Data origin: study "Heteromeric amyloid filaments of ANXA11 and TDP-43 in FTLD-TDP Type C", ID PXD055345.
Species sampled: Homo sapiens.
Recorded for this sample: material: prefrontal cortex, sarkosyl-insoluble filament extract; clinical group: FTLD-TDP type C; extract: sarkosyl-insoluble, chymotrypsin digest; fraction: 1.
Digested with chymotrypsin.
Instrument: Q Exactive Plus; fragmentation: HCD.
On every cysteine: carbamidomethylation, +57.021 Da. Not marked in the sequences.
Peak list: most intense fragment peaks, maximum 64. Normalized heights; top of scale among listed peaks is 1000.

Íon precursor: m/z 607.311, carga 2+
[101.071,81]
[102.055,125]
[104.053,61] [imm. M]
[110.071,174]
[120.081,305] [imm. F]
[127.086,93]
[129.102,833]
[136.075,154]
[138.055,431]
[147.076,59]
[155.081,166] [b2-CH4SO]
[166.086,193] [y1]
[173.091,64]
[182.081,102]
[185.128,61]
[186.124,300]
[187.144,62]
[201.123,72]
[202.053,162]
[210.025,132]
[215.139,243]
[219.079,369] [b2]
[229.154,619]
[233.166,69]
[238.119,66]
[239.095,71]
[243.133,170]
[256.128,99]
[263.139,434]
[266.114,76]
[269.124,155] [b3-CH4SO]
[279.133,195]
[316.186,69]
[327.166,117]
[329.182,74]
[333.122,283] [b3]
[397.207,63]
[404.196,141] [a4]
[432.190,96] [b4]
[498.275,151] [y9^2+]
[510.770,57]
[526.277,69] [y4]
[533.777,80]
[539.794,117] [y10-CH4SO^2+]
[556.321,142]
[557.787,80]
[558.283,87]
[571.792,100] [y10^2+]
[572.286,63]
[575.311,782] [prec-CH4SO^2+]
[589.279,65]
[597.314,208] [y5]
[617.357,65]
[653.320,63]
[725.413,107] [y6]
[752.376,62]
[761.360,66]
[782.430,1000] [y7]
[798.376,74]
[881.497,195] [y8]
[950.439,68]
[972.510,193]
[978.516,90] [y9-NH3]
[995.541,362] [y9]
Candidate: AM[Oxidation]NVGKARGFF 99%
Explained intensity: 43%
Backbone bonds with an ion: 8 of 10
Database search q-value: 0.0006
Protein: Pyruvate kinase PKM (PKM, P14618)
Position in protein: 493-503